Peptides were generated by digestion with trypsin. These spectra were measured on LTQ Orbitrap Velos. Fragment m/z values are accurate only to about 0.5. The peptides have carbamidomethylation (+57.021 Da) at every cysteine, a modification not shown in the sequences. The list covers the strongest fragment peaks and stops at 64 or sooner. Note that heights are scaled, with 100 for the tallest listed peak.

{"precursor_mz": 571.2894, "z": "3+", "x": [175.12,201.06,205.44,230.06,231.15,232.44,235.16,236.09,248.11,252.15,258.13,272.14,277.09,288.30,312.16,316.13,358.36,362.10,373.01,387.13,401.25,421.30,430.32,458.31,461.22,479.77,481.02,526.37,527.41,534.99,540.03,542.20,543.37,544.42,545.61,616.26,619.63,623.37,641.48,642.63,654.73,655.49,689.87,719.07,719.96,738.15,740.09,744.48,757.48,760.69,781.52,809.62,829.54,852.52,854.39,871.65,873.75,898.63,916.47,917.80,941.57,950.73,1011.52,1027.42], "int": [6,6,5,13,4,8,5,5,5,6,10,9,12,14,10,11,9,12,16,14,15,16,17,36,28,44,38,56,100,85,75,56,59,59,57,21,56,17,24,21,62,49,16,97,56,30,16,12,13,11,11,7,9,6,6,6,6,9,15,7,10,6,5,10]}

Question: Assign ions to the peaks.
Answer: 175.12 is y1 +R, 401.25 is y3 +PE, 201.06 is y3 2+, 616.26 is y5 +SQ, 744.48 is y6 +K, 373.01 is y6 2+, 430.32 is y7 2+ +D, 916.47 is y8 +G, 527.41 is y9 2+ +H, 619.63 is y11 2+ +AI, 654.73 is y12 2+ +A, 719.07 is y14 2+ +GA, 479.77 is y14 3+, 258.13 is b2-H2O, 316.13 is b3-NH3, 387.13 is b4-NH3, 641.48 is b7-H2O, 248.11 is a2

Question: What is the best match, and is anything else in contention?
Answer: QFGAAAIHGDKSQPER
Certainty: almost certain, 99%

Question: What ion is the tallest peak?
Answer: The ion at m/z 527.41 is y9 2+, corresponding to the last 9 residues (HGDKSQPER), charge 2+.

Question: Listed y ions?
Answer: y1, y3, y5, y6, y7, y8, y9, y11, y12 and y14.

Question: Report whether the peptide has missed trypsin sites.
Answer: missed=1; after K11.

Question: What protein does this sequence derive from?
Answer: DEAD-box ATP-dependent RNA helicase 14 (RH14, Q8H136), residues 426 to 441 (other genes whose proteins hold it: 3).